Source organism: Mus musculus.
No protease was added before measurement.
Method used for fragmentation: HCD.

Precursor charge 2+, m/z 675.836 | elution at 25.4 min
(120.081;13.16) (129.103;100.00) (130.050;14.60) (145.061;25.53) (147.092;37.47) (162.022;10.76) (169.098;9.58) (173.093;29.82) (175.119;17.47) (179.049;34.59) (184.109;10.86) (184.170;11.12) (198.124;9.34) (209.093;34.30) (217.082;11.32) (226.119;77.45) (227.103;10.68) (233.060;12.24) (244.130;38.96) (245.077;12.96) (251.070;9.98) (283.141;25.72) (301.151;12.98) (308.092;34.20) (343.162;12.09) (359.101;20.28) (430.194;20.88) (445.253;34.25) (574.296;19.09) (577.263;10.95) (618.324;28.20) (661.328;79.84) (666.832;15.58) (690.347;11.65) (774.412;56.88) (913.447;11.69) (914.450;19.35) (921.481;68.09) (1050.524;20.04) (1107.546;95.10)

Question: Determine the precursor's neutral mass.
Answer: 1349.657 Da, found by subtracting 1.00728 from the m/z and multiplying the difference by 2.

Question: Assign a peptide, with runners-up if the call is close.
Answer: {"DKGEFLSEGGGVR": "99%"}

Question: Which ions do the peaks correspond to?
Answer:
  175.119 y1
  445.253 y5
  574.296 y6
  661.328 y7
  774.412 y8
  921.481 y9
  1050.524 y10
  1107.546 y11
  618.324 y12++
  244.130 b2
  301.151 b3
  430.194 b4
  577.263 b5
  690.347 b6
  226.119 b2-H2O
  227.103 b2-NH3
  283.141 b3-H2O
  666.832 p-H2O++
  217.082 internal-SE
  120.081 Imm-F

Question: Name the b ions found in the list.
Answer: b2, b3, b4, b5 and b6.

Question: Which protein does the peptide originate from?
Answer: Fibrinogen alpha chain (Fga, E9PV24), residues 24 to 36.

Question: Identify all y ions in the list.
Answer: y1, y5, y6, y7, y8, y9, y10, y11 and y12.